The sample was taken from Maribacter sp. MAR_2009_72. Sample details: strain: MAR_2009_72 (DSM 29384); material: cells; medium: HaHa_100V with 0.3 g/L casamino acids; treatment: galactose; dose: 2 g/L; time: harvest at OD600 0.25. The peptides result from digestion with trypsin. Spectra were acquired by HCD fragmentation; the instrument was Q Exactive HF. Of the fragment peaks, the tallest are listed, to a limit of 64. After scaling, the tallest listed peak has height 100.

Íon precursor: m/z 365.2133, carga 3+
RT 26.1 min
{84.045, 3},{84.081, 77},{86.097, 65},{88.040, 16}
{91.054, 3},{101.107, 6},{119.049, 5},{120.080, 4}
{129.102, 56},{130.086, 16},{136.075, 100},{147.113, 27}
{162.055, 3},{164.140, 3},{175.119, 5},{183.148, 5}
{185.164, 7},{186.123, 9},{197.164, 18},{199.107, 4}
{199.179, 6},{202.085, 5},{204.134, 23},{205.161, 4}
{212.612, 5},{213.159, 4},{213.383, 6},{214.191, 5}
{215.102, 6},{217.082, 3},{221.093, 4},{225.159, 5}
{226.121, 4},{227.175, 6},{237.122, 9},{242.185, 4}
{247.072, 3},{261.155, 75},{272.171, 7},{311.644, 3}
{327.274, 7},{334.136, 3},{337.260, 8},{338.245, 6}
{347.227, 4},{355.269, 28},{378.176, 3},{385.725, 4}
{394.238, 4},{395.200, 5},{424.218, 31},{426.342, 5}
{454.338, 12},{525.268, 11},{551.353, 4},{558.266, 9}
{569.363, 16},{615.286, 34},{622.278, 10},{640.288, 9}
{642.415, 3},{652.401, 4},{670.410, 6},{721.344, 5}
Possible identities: {"KIIVDTYGGK": "99%"}
Theoretical neutral mass: 1092.6179 Da | Precursor error: +0.1 ppm | Explained intensity: 81% | Observed mass: 1092.618 Da | Order not fixed by the main ion series: K1-I2
Peaks accounted for:
147.113,y(1)
204.134,y(2)
261.155,y(3)
424.218,y(4)
212.612,y(4)(2+)
525.268,y(5)
640.288,y(6)
242.185,b(2)
355.269,b(3)
454.338,b(4)
569.363,b(5)
670.410,b(6)
129.102,y(1)-18
130.086,y(1)-17
186.123,y(2)-18
622.278,y(6)-18
311.644,y(6)-18(2+)
721.344,y(7)-18
225.159,b(2)-17
337.260,b(3)-18
338.245,b(3)-17
551.353,b(5)-18
652.401,b(6)-18
101.107,a(1)
214.191,a(2)
327.274,a(3)
426.342,a(4)
642.415,a(6)
185.164,internal IV-28
199.179,internal II-28
213.159,internal IV
215.102,internal VD
217.082,internal DT
221.093,internal YG
227.175,internal II
84.081,imm. K-17
86.097,imm. L/I
88.040,imm. D
136.075,imm. Y